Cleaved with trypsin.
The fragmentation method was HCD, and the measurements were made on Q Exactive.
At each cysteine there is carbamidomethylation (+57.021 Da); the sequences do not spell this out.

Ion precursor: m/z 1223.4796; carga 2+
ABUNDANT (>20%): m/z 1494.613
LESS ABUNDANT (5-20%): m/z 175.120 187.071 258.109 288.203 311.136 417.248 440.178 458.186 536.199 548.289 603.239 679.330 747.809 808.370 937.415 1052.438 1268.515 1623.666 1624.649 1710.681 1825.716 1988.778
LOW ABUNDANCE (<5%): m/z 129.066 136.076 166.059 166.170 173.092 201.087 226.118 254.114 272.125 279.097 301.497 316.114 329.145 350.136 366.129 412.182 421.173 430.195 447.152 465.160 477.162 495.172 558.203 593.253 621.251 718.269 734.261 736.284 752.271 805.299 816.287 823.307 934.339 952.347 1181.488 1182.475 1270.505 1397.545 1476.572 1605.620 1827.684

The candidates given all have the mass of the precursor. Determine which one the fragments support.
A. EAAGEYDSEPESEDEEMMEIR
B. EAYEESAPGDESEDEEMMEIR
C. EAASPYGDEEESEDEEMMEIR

A, namely EAAGEYDSEPESEDEEMMEIR. Matched b and y ions by option: 25 for A, 12 for B and 14 for C.

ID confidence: 99%
Peak annotations: 129.066 is internal-AG, 136.076 is immonium Y, 173.092 is a2, 175.120 is y1, 187.071 is internal-GE, 201.087 is b2, 254.114 is b3-H2O, 258.109 is internal-AGE, 272.125 is b3, 279.097 is internal-YD, 288.203 is y2, 311.136 is b4-H2O, 329.145 is b4, 350.136 is internal-GEY, 366.129 is internal-YDS, 417.248 is y3, 421.173 is internal-AGEY, 430.195 is a5, 440.178 is b5-H2O, 458.186 is b5, 465.160 is internal-GEYD, 495.172 is internal-EYDS, 548.289 is y4, 558.203 is internal-PESED, 593.253 is a6, 603.239 is b6-H2O, 621.251 is b6, 679.330 is y5, 718.269 is b7-H2O, 736.284 is b7, 747.809 is y12 2+, 805.299 is b8-H2O, 808.370 is y6, 823.307 is b8, 934.339 is b9-H2O, 937.415 is y7, 952.347 is b9, 1052.438 is y8, 1181.488 is y9, 1268.515 is y10, 1397.545 is y11, 1476.572 is y12-H2O, 1494.613 is y12, 1605.620 is y13-H2O, 1623.666 is y13, 1710.681 is y14, 1825.716 is y15, 1988.778 is y16